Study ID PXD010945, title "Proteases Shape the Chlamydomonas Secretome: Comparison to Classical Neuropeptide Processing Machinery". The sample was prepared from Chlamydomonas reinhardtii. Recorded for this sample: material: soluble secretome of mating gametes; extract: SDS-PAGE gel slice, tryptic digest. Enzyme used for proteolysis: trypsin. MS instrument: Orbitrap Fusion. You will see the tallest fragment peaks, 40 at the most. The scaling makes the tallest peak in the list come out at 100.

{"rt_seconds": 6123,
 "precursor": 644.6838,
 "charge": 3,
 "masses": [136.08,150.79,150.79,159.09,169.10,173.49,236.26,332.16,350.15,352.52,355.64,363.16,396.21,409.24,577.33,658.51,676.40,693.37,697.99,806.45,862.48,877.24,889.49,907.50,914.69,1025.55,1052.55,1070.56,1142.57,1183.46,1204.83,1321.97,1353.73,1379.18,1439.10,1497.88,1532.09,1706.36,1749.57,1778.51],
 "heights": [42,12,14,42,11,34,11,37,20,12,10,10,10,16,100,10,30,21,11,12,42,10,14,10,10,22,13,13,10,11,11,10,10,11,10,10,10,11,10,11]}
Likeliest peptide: LLHNNTLTYWVPAYVK
Confidence in the match: 0.90
Alternatives: n/a
Modifications: none | Backbone bonds with an ion: 7 of 15 | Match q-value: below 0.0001
Matched peaks:
  136.08 immonium Y
  159.09 immonium W
  169.10 PA internal
  332.16 PAY internal
  350.15 YW internal
  409.24 y3
  577.33 y5
  676.40 y6
  693.37 b6
  806.45 b7
  862.48 y7
  889.49 b8-18
  907.50 b8
  1025.55 y8
  1052.55 b9-18
  1070.56 b9